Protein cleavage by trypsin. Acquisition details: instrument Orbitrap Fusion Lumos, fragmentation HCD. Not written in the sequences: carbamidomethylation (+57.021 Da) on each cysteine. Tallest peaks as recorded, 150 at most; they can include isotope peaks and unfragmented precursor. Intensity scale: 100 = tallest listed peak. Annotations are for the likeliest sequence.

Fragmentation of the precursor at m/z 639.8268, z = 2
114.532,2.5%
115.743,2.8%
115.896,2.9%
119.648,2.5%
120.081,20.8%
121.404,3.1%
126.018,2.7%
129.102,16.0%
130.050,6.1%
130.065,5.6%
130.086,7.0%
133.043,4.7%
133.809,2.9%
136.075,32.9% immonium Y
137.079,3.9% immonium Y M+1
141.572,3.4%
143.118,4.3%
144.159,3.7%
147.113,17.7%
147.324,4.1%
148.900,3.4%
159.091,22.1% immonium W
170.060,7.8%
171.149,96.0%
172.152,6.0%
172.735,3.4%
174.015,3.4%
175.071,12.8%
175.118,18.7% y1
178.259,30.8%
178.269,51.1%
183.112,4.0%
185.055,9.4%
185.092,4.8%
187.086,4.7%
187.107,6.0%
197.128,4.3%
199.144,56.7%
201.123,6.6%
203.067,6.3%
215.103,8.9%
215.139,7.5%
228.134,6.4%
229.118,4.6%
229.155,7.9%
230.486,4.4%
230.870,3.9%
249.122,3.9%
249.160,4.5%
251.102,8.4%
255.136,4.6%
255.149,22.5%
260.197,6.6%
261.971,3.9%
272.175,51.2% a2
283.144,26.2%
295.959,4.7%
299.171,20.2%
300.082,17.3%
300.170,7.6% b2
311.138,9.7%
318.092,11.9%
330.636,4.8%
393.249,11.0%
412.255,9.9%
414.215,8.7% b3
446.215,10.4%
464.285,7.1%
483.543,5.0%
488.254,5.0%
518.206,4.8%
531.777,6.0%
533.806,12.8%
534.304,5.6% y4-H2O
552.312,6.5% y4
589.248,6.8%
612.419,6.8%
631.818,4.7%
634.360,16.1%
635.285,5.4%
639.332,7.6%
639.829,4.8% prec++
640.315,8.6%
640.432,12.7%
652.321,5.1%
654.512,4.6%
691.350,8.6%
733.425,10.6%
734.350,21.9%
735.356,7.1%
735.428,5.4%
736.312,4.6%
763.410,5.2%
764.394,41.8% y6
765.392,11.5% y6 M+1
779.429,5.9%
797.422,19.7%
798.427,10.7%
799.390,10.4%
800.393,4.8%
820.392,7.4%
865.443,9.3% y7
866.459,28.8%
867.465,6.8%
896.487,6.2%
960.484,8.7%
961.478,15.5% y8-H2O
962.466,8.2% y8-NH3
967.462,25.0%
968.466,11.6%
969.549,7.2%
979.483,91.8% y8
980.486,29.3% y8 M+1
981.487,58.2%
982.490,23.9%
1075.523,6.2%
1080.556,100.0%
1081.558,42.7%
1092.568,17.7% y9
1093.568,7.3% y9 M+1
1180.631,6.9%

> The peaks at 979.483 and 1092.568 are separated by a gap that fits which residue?
A difference of 113.085 is observed; it matches leucine or isoleucine (L/I), residue mass 113.084.

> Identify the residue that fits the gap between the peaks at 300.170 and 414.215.
Observed 114.045, residue mass 114.043, matched to asparagine (N).

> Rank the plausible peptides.
- WLNTPN(+0.98)TYLR [98%]

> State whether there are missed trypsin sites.
No.

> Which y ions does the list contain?
y1, y4, y6, y7, y8 and y9.

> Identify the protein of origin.
Adducin 2 (ADD2, A0A096N0H9, Papio anubis), residues 433 to 442.

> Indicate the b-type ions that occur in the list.
b2 and b3.